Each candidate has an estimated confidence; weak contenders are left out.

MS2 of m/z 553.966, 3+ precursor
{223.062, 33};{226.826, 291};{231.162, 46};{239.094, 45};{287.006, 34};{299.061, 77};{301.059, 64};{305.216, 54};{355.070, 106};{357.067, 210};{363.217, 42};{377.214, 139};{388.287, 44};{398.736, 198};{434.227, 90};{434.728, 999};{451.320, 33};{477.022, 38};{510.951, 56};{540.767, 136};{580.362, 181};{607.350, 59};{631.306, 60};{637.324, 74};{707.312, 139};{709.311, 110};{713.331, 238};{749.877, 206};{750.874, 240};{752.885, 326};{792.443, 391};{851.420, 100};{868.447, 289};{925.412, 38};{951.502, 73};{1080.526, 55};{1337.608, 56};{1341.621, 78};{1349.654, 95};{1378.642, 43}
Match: [+304.2071]-RYEDPDK[+304.2071]E
Confidence: 98%
PTMs: a TMTpro tag on the N-terminus and a TMTpro tag on K7 | Molecular formula: C60[13C]14H116N14[15N]4O24 | Calculated monoisotopic mass: 1658.8761 Da | Intensity explained: 44% | Bonds covered: 4 of 7 | Observed mass: 1658.876 Da
Labelled peaks: 231.162 -> b1^2+, 305.216 -> whole tag, 377.214 -> b3^2+, 434.728 -> b4^2+, 540.767 -> b6^2+, 580.362 -> y2, 607.350 -> b2-17, 792.443 -> y4, 851.420 -> b4-17, 868.447 -> b4, 1080.526 -> b6

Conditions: The proteins underwent trypsin digestion. Note that the instrument was Orbitrap Fusion Lumos.